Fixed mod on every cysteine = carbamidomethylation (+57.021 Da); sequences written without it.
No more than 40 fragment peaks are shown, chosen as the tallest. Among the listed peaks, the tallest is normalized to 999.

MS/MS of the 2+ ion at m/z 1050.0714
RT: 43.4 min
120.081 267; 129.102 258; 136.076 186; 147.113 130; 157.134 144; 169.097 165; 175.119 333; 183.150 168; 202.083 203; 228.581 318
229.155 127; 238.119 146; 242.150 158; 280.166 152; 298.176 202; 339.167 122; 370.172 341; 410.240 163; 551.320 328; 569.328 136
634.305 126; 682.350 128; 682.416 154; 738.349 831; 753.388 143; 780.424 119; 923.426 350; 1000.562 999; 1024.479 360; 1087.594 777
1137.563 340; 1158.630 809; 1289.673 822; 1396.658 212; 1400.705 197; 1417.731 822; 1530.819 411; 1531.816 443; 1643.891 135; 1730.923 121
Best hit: ASPLSLLQMASPSGLCVLVR
Reliability: 90%
PTMs: only the fixed ones; Formula: C91H159N25O27S2; Monoisotopic mass: 2098.1279 Da; Mass error: +0.2 ppm; Cleavages seen: 9 of 19; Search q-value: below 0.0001; Order not fixed by the main ion series: A1-L4, P12-V19
Annotated peaks: y1+ = 175.119; b3-H2O+ = 238.119; int LQ = 242.150; int SPL-H2O = 280.166; int SPL = 298.176; b6-H2O+ = 551.320; b6+ = 569.328; b7+ = 682.416; y9+ = 1000.562; y10+ = 1087.594; y11+ = 1158.630; y12+ = 1289.673; y13-NH3+ = 1400.705; y13+ = 1417.731; y14+ = 1530.819; y14+ M+1 = 1531.816; y15+ = 1643.891; y16+ = 1730.923

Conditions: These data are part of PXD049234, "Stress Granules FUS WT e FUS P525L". The sample was sourced from Homo sapiens. The study characterises the protein content of stress granules in a neural human cell model carrying wild-type FUS or the ALS-linked FUS P525L mutant. Stress granules induced by arsenite were immunoprecipitated through GFP-tagged G3BP1, with beads-only controls, in triplicate. Sample conditions: material: stress granule immunoprecipitate; genotype: FUS P525L; treatment: anti-GFP pull-down (GFP-G3BP1); stress: sodium arsenite 0.5 mM. enzyme=trypsin. Instrument = Orbitrap Exploris 480; fragmentation = HCD.